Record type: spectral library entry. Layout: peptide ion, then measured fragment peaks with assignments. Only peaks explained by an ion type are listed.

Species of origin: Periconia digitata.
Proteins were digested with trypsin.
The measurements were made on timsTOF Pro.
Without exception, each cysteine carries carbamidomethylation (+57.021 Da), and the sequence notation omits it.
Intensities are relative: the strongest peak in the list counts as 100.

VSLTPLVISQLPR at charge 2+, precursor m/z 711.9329
(1422.857, 14.1) [prec], (1123.666, 17.7) [y10], (1022.631, 100.0) [y9], (925.574, 7.8) [y8], (823.522, 2.1) [b8], (812.492, 16.0) [y7], (703.428, 2.3) [prec-NH3++], (692.430, 2.2) [b7-H2O]
(653.396, 1.8) [y12-H2O++], (609.872, 2.5) [y11-H2O++], (600.337, 11.4) [y5], (593.359, 1.4) [b6-H2O], (583.318, 1.0) [y5-NH3], (513.311, 2.2) [y4], (423.296, 1.5) [int PLVI], (401.237, 8.7) [b4]
(300.186, 3.4) [b3]
Reliability: 99%

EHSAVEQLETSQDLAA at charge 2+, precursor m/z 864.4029
(1727.792, 100.0) [prec], (1638.750, 70.6) [b15], (1620.737, 18.0) [b15-H2O], (1567.711, 45.0) [b14], (1549.690, 15.8) [b14-H2O], (1454.644, 76.8) [b13], (1321.595, 5.0) [b12-H2O], (1211.554, 2.7) [b11]
(1124.513, 5.4) [b10], (1106.505, 2.7) [b10-H2O], (1023.469, 13.7) [b9], (1005.460, 2.5) [b9-H2O], (947.456, 1.3) [y9], (894.425, 9.0) [b8], (834.380, 3.4) [y8], (781.345, 7.2) [b7]
(719.308, 7.0) [b13-NH3++], (718.809, 2.8) [b13-H2O++], (705.332, 4.8) [y7], (653.279, 6.3) [b6], (604.293, 4.6) [y6], (562.762, 1.3) [b10++], (524.240, 4.4) [b5], (517.253, 1.7) [y5]
(432.172, 1.6) [int TSQD], (425.176, 2.1) [b4], (389.204, 2.1) [y4], (331.122, 1.9) [int SQD], (267.107, 1.4) [b2], (244.089, 1.7) [int QD]
Reliability: 99%

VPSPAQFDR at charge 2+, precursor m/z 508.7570
(1016.507, 29.0) [prec], (917.444, 62.1) [y8], (899.415, 2.0) [y8-H2O], (820.387, 69.7) [y7], (733.354, 100.0) [y6], (716.342, 1.7) [y6-NH3], (636.304, 14.0) [y5], (565.271, 12.9) [y4]
(437.212, 7.3) [y3], (401.690, 2.1) [y7-H2O++], (273.112, 2.2) [y2-NH3]
Reliability: 99%

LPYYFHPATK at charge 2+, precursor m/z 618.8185
(1236.632, 100.0) [prec], (1123.544, 78.8) [y9], (1106.530, 2.2) [y9-NH3], (1026.499, 43.0) [y8], (863.436, 42.0) [y7], (821.399, 3.9) [b6], (803.380, 1.9) [b6-H2O], (708.306, 6.6) [int PYYFH]
(700.370, 23.8) [y6], (571.248, 4.9) [int PYYF], (537.264, 2.3) [b4], (535.284, 1.7) [y5-H2O], (416.247, 3.7) [y4]
Reliability: 98%

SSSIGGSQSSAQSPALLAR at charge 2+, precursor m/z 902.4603
(1803.906, 100.0) [prec], (1629.797, 2.8) [b18], (1228.649, 1.9) [y12], (1164.510, 1.4) [b13], (1100.597, 2.5) [y11], (1077.474, 2.1) [b12], (1013.574, 3.0) [y10], (926.535, 1.3) [y9]
(878.382, 1.3) [b10], (855.491, 2.8) [y8], (791.358, 2.1) [b9], (727.442, 7.6) [y7], (704.318, 2.0) [b8], (640.407, 5.3) [y6], (576.264, 1.4) [b7], (558.253, 1.6) [b7-H2O]
Reliability: 99%

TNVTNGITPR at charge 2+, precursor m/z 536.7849
(954.503, 4.4) [y9-NH3], (857.480, 29.2) [y8], (839.471, 2.8) [y8-H2O], (784.379, 2.4) [b8-NH3], (758.409, 100.0) [y7], (740.406, 9.0) [y7-H2O], (657.360, 38.7) [y6], (543.322, 13.3) [y5]
(528.273, 3.9) [prec-NH3++], (486.305, 7.0) [y4], (429.254, 2.9) [y8++], (416.212, 5.1) [b4], (398.201, 7.2) [b4-H2O]
Reliability: 99%